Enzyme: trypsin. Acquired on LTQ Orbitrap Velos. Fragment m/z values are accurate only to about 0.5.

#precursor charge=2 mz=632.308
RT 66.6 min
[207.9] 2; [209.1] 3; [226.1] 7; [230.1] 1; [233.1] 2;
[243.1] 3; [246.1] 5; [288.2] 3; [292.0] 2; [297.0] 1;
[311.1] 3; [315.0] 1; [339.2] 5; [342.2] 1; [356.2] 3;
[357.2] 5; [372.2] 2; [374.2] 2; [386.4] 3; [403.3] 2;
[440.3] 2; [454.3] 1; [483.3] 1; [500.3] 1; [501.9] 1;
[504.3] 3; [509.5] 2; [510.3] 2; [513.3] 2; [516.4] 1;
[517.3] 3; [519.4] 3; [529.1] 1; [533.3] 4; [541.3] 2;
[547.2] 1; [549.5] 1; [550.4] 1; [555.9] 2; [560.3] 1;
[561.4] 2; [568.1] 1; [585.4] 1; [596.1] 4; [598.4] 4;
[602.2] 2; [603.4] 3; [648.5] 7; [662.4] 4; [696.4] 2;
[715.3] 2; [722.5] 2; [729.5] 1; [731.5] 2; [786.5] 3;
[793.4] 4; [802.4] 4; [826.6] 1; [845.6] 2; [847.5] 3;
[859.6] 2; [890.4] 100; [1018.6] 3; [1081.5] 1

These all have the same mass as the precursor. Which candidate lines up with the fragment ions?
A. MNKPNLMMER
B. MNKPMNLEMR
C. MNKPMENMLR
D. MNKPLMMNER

MNKPMENMLR, choice C. For the b and y ions, the match counts are 7 for A, 8 for B, 12 for C and 8 for D.

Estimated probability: 0.99
Annotation:
* 246.1 = b2
* 288.2 = y2
* 356.2 = b3-H2O
* 357.2 = b3-NH3
* 374.2 = b3
* 533.3 = y4
* 662.4 = y5
* 793.4 = y6
* 890.4 = y7
* 1018.6 = y8